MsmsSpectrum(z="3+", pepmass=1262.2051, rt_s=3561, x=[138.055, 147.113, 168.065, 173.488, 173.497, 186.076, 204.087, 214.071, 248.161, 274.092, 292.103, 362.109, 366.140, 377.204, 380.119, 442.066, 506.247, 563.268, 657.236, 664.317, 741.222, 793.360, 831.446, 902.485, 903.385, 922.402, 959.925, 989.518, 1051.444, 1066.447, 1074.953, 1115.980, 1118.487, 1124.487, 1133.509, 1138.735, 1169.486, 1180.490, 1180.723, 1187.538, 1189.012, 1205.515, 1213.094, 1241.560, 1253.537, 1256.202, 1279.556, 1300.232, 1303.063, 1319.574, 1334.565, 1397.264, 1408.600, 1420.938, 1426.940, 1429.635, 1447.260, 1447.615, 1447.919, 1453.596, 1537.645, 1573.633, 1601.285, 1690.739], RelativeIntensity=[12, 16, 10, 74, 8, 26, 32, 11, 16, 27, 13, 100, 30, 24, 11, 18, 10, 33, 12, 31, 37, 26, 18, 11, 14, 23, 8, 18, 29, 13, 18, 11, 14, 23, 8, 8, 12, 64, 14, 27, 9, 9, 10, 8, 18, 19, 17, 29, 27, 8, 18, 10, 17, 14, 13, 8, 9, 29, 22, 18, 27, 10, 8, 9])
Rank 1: M(+15.99)ADIDNK(+57.02)EQSELDQDLDDVEEVEEEETGEETK (0.40); or M(+15.99)ADIDNKE(+57.02)QSELDQDLDDVEEVEEEETGEETK (0.05); or M(+15.99)AD(+57.02)IDNKEQSELDQDLDDVEEVEEEETGEETK (0.05); or M(+15.99)ADID(+57.02)NKEQSELDQDLDDVEEVEEEETGEETK (0.05)
Peak identities for the first candidate: 1180.49: y10, 563.27: y5, 664.32: y6, 1051.44: y9, 1537.65: y13, 1303.06: b22(2+), 793.36: y7, 377.20: y3, 922.40: y8, 1124.49: b19(2+), 1256.20: parent-18(3+), 1334.57: b11, 1453.60: y25-18(2+), 1074.95: b18(2+), 1253.54: b21(2+), 1279.56: y11, 1408.60: y12, 147.11: y1, 248.16: y2, 903.39: b15(2+), 1118.49: b9, 1066.45: b18-17(2+), 1169.49: y20(2+), 1115.98: b19-17(2+), 506.25: y4, 1205.52: b10, 1189.01: b20(2+), 1690.74: b14, 959.93: b16(2+), 1429.64: b12-18

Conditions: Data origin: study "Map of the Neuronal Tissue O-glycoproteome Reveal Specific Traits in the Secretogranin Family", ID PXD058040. Source species: Homo sapiens. Sample details: strain: SH-SY5Y; material: conditioned culture medium (secretome); genotype: wild type; medium: serum-free RPMI. Peptides were generated by digestion with trypsin. Instrument: Orbitrap Fusion (fragmentation by HCD).